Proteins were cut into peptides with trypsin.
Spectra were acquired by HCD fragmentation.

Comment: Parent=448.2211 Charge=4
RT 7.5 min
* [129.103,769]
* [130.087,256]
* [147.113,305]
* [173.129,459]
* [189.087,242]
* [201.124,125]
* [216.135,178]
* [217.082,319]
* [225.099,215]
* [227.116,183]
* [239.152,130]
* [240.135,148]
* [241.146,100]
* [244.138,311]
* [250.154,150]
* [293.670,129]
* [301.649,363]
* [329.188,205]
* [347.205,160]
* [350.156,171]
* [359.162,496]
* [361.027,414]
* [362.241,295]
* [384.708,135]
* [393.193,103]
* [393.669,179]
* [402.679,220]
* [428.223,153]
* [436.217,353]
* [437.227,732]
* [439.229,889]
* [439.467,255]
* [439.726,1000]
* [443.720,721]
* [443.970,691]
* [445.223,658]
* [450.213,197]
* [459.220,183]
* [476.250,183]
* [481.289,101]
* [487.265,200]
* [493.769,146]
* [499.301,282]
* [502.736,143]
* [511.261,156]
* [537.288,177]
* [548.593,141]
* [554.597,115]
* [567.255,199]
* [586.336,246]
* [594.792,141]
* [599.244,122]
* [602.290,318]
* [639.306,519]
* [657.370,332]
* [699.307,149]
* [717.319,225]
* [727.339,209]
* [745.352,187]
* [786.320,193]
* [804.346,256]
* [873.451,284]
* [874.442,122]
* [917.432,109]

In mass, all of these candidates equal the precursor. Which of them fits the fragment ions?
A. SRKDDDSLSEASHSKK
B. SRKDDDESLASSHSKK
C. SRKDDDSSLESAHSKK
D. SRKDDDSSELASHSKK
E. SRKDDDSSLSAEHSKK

Option A, SRKDDDSLSEASHSKK.

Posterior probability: 0.90
Explained peaks:
129.103	y1-H2O
130.087	y1-NH3
147.113	y1
173.129	int(SL-CO)
189.087	int(SE-CO)
201.124	int(SL)
216.135	int(SK)
217.082	int(SE)
225.099	int(SH)
227.116	b2-NH3
241.146	y4-H2O^2
244.138	b2
250.154	y4^2
293.670	y5^2
301.649	b5^2
329.188	y6^2
350.156	b6-H2O^2
359.162	b6^2
362.241	y3
384.708	y7-H2O^2
393.669	b7-H2O^2
402.679	b7^2
428.223	y8-H2O^2
437.227	y8^2
443.720	precursor-H2O^4
443.970	precursor-NH3^4
450.213	b8-H2O^2
459.220	b8^2
481.289	y4-H2O
487.265	b4
493.769	y9^2
499.301	y4
502.736	b9^2
537.288	y10^2
548.593	b15^3
567.255	b10^2
586.336	y5
594.792	y11^2
602.290	b5
657.370	y6
699.307	b6-H2O
717.319	b6
804.346	b7
873.451	y8
917.432	b8